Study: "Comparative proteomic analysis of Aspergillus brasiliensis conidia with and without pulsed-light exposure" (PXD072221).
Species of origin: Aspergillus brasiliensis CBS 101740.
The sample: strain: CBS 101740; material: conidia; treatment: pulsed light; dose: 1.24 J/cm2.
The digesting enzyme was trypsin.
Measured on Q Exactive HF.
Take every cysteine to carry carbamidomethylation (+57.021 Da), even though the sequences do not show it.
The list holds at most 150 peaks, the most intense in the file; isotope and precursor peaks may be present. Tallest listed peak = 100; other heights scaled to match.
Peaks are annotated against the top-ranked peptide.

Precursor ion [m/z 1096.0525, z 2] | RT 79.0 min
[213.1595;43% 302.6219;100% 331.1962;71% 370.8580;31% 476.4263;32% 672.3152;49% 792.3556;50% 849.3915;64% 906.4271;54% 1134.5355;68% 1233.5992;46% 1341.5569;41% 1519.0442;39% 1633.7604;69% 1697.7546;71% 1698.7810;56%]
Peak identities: 331.1962 y3 +PSK, 672.3152 y6 +PED, 906.4271 y8 +SF, 1134.5355 y10 +EV, 1233.5992 y11 +V, 1697.7546 y15, 849.3915 y15^2, 213.1595 b2 +IV, 792.3556 y14-17^2
Leading candidate: IVAPIPGM[+15.9949]YVEVSFPEDPSK
Confidence: 0.90
Modifications: oxidation on M8; Elemental formula: C101H155N21O31S; Error: -0.6 ppm; Intensity explained: 58%; Bond coverage: 7 of 19; Protein's organism: Aspergillus brasiliensis; Order taken from the database: I1-V2, A3-I5, P6-Y9, E11-V12, S13-F14, P15-D17, P18-K20